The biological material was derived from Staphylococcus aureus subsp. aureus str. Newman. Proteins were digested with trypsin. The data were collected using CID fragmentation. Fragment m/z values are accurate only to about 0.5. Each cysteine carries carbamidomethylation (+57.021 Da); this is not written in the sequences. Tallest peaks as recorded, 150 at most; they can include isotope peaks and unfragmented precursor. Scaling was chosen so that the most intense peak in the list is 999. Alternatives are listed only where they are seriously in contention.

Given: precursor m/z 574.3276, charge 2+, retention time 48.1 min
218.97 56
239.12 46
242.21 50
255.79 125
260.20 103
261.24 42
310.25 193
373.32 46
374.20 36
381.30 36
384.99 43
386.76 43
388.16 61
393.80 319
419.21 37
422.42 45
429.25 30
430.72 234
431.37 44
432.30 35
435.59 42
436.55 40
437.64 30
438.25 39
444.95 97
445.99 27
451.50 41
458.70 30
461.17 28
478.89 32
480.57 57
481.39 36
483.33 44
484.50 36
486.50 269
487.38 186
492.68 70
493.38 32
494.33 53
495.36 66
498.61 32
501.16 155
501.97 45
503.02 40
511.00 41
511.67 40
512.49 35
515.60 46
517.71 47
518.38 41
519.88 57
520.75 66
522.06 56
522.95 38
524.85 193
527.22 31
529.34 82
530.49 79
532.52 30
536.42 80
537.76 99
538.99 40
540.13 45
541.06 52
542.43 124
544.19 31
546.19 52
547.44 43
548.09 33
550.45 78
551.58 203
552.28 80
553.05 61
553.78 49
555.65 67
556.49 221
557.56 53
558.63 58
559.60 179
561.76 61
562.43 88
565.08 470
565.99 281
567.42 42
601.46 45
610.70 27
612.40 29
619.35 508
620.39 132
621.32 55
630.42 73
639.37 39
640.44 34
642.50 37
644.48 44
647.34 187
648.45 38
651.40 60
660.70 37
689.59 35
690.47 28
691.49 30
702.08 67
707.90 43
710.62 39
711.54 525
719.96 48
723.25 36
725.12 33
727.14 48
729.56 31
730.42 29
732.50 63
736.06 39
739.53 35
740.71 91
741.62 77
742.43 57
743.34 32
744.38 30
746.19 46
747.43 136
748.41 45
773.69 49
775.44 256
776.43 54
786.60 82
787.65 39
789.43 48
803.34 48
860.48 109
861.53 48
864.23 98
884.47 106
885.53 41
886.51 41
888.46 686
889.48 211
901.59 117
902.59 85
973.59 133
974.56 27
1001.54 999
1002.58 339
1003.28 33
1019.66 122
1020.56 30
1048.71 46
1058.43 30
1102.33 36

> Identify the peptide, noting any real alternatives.
VFDREQLLK, probability 0.99

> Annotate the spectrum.
260.20,y2 +LK
373.32,y3 +L
786.60,y6 +REQ
393.80,y6++
901.59,y7 +D
524.85,y8++ +F
647.34,b5
775.44,b6 +Q
888.46,b7 +L
444.95,b7++
1001.54,b8 +L
612.40,y5-H2O
884.47,y7-NH3
619.35,a5
747.43,a6
860.48,a7
973.59,a8
565.08,prec-H2O++
648.45,b5 M+1
776.43,b6 M+1
787.65,y6 M+1
885.53,y7-NH3 M+1
889.48,b7 M+1
902.59,y7 M+1
1002.58,b8 M+1

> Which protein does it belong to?
Transcriptional regulatory protein SrrA (srrA, Q9L524), residues 177 to 185 (other genes whose proteins hold it: 3).